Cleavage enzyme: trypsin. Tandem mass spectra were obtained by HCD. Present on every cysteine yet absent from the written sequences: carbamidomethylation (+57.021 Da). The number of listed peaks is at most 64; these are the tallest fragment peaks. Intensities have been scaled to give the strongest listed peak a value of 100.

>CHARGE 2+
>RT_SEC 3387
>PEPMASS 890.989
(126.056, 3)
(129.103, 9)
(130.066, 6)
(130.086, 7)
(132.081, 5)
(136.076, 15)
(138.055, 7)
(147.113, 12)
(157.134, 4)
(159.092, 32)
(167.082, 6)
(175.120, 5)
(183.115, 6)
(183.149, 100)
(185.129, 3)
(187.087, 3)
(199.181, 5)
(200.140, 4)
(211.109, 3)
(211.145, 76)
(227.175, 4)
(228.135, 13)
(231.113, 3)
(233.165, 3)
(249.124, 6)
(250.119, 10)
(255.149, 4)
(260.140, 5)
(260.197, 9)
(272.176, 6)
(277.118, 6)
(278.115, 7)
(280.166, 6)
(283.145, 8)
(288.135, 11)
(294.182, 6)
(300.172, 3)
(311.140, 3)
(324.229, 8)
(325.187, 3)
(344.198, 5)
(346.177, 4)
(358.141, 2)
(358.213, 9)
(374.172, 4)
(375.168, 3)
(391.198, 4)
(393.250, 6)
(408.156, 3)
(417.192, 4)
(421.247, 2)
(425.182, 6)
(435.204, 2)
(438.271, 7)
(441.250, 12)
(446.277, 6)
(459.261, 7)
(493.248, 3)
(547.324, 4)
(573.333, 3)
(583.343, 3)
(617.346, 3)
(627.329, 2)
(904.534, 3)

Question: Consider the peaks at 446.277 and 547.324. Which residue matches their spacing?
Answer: The interval measures 101.047 and matches threonine (T), residue mass 101.048.

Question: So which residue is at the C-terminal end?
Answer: It is lysine (K).

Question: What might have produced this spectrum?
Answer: PLLNYFEPLFTWLK
Posterior probability: 99%

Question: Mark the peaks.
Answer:
- y(1)-H2O, 129.103
- y(1)-NH3, 130.086
- imm. Y, 136.076
- y(1), 147.113
- imm. W, 159.092
- a(2), 183.149
- internal-LL-CO, 199.181
- internal-LN-CO, 200.140
- b(2), 211.145
- internal-LL, 227.175
- internal-LN, 228.135
- internal-FT-H2O, 231.113
- internal-FT, 249.124
- internal-NY-CO, 250.119
- internal-TW-CO, 260.140
- y(2), 260.197
- internal-WL-CO, 272.176
- internal-FE, 277.118
- internal-NY, 278.115
- internal-YF-CO, 283.145
- internal-TW, 288.135
- internal-WL, 300.172
- internal-YF, 311.140
- b(3), 324.229
- internal-PLF, 358.213
- internal-FEP, 374.172
- internal-LNY, 391.198
- internal-FTW-H2O, 417.192
- b(4)-NH3, 421.247
- internal-NYF, 425.182
- internal-FTW, 435.204
- b(4), 438.271
- y(3), 446.277
- internal-PLFT, 459.261
- y(4), 547.324
- y(7), 904.534

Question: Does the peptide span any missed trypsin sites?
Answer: There are none.